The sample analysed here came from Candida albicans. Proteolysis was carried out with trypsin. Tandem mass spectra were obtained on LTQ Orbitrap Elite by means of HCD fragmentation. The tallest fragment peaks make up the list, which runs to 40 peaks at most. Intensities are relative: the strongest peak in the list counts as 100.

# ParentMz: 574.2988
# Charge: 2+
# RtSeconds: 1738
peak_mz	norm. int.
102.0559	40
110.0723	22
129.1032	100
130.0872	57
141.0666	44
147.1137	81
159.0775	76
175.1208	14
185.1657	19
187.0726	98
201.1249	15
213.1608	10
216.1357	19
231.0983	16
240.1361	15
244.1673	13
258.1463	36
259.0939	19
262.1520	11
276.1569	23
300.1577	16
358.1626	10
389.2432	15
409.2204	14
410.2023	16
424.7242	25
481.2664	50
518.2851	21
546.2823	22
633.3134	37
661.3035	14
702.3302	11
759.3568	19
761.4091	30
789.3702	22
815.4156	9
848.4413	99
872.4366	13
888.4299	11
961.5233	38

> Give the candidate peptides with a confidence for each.
GELSKDELEK
How sure: 99%

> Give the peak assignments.
102.0559: imm E, 129.1032: y1-18, 130.0872: y1-17, 147.1137: y1, 159.0775: a2, 187.0726: b2, 201.1249: internal LS, 216.1357: internal SK, 258.1463: b5^2, 276.1569: y2, 300.1577: b3, 358.1626: internal DEL, 389.2432: y3, 424.7242: y7^2, 481.2664: y8^2, 518.2851: y4, 633.3134: y5, 759.3568: b7, 761.4091: y6, 848.4413: y7, 872.4366: b8, 961.5233: y8

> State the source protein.
ATP synthase subunit alpha (ATP1, A0A1D8PDC4), residues 525 to 534.